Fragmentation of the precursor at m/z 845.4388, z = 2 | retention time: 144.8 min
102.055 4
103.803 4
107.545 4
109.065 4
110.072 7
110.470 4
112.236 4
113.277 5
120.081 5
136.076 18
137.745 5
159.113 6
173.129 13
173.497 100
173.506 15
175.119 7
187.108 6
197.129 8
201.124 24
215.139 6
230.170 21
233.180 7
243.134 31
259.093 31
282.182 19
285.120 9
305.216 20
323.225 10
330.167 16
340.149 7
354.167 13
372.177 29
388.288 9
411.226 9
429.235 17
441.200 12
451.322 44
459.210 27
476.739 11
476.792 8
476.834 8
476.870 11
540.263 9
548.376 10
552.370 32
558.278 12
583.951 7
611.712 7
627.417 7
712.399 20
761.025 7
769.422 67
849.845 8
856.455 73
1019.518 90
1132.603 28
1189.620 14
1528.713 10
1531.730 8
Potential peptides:
#1 VSLEEIYSGC[+57.0215]TK[+304.2071] 0.99
Formula: C67[13C]7H121N15[15N]2O25S; Calculated monoisotopic mass: 1688.8616 Da; Share of listed intensity explained: 65%; Bond coverage: 9 of 11; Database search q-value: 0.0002
Peak assignments:
102.055 imm E
136.076 imm Y
159.113 a2
173.129 internal-SL-CO
187.108 b2
201.124 internal-SL
215.139 internal-LE-CO
243.134 internal-LE
259.093 internal-EE
282.182 b3-H2O
305.216 cleaved tag
330.167 internal-SLE
354.167 internal-LEE-H2O
372.177 internal-LEE
411.226 b4-H2O
429.235 b4
451.322 y1
459.210 internal-SLEE
540.263 b5-H2O
552.370 y2
558.278 b5
712.399 y3
769.422 y4
856.455 y5
1019.518 y6
1132.603 y7

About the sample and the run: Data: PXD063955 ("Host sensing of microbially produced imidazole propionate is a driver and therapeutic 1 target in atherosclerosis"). Taxon: Mus musculus. The study tests whether the microbial metabolite imidazole propionate (ImP) drives atherosclerosis through the imidazoline-1 receptor in myeloid cells. Mouse bone marrow-derived macrophages and embryonic fibroblasts were treated in vitro with or without ImP (10 µM), with or without the receptor antagonist AGN192403, for 3 h, then analysed by proteomics and phosphoproteomics. The enzyme used for digestion was trypsin. Run on Orbitrap Fusion, fragmented with HCD.